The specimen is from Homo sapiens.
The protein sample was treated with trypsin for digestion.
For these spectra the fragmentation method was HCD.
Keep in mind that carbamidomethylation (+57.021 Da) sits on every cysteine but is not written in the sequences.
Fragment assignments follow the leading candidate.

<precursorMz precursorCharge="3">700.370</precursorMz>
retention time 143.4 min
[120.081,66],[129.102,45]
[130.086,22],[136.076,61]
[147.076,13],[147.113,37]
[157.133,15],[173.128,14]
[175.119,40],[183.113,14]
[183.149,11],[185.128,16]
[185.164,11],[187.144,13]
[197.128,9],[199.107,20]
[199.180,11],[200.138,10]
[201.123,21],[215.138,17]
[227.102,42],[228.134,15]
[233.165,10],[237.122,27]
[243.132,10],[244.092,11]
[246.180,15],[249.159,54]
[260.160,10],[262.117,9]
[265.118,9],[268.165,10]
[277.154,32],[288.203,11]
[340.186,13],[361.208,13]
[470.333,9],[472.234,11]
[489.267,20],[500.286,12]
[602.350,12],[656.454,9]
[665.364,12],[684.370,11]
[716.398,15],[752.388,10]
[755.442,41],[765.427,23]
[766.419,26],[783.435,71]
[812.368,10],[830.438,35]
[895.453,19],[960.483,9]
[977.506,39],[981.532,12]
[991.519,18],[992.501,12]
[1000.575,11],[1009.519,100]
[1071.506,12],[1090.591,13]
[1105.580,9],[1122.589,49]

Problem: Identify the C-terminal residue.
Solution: Lysine, K.

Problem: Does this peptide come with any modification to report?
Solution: None to report.

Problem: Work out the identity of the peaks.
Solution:
Imm-F	120.081
y1-H2O+	129.102
y1-NH3+	130.086
y1+	147.113
int TL-CO	187.144
int VP	197.128
int PE-CO	199.107
int NI-CO	200.138
int TL	215.138
int PE	227.102
int NI	228.134
int EI	243.132
int QD	244.092
y2+	246.180
int FN	262.117
int PEI	340.186
y3+	361.208
y4+	489.267
b4+	500.286
y5+	602.350
b6+	684.370
y6+	716.398
a7+	755.442
b7-H2O+	765.427
b7-NH3+	766.419
b7+	783.435
y7+	830.438
y8-NH3+	960.483
y8+	977.506
b9-H2O+	991.519
b9-NH3+	992.501
y9+	1090.591
b10-NH3+	1105.580

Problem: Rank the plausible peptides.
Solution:
1. ETLRPSVPEIFNNIQDVK, 0.99

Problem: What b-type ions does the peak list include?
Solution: b4, b6 and b7.

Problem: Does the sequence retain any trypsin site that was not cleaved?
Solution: Missed sites: 0.